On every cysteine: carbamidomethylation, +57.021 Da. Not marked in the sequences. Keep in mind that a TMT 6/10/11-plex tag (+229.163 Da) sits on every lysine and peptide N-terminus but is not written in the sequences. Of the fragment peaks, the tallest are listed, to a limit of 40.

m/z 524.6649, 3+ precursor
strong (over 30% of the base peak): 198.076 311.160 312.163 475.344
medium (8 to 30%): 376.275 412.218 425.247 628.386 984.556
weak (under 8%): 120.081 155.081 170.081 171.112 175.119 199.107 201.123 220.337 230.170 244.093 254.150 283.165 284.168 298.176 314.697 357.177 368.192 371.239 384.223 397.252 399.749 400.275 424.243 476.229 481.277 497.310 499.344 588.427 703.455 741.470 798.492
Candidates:
* VAVELGADIVK [very high, 99%]
Calculated monoisotopic mass: 1570.9700 Da
Bonds covered: 9 of 10
Source protein: 2-amino-3,7-dideoxy-D-threo-hept-6-ulosonate synthase (DQK91_05055, A0A6P1ZNY8)
Protein positions: 167-177
Protein's organism: Oceanidesulfovibrio marinus
Order not shown by the fragments: V1-A2
Peaks accounted for: cleaved tag (230.170), int(GAD) (244.093), int(LGAD) (357.177), y1 (376.275), b2 (400.275), y2 (475.344), b3 (499.344), y3 (588.427), b4 (628.386), y4 (703.455), b5 (741.470), b6 (798.492), b8 (984.556)

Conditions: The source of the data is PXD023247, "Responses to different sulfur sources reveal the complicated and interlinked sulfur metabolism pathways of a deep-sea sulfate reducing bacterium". Organism(s): Oceanidesulfovibrio marinus. Sample details: run type: fraction series; strain: CS1; material: cells. Digestion: trypsin. MS/MS on Q Exactive Plus, fragmentation by HCD.